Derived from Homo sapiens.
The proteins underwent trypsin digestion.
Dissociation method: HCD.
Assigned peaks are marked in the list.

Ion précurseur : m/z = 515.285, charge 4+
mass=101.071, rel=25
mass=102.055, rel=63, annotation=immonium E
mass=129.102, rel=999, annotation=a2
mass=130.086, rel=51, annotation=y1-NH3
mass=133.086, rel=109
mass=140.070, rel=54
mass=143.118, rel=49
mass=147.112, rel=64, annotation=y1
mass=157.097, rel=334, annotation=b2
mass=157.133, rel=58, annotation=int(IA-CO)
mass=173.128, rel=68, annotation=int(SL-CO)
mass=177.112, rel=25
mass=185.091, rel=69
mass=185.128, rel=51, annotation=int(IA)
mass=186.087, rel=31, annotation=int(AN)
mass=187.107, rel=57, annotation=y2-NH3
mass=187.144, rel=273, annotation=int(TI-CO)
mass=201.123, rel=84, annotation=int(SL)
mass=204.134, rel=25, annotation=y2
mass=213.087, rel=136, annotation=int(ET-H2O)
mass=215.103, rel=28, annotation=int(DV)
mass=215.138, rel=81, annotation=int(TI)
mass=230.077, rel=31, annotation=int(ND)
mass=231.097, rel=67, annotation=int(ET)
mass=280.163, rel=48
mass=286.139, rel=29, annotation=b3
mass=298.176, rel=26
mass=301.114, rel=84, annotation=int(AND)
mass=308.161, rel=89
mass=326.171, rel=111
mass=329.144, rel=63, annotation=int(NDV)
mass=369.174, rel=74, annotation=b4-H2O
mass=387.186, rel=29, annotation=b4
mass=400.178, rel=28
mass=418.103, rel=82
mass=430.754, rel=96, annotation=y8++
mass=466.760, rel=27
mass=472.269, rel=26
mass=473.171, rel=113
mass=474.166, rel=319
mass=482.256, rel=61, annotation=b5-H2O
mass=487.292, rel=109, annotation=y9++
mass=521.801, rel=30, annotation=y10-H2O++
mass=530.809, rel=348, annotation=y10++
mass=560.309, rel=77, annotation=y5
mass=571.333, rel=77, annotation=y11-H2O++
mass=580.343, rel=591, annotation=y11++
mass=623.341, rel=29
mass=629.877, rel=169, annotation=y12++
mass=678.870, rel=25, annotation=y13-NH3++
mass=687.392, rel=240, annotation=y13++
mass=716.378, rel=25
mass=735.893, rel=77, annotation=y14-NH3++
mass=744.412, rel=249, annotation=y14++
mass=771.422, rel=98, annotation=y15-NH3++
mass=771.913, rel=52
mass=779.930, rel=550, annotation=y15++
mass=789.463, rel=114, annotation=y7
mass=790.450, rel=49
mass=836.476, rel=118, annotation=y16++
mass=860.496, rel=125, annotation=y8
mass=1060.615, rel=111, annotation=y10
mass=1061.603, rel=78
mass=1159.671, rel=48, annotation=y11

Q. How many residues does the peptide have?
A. 20 residues long.

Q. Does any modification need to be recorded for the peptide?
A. No, none.

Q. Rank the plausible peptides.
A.
1. GVETIANDVVSLATKAREGK	99%

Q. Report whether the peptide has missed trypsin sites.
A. The peptide has 2, after K15 and R17.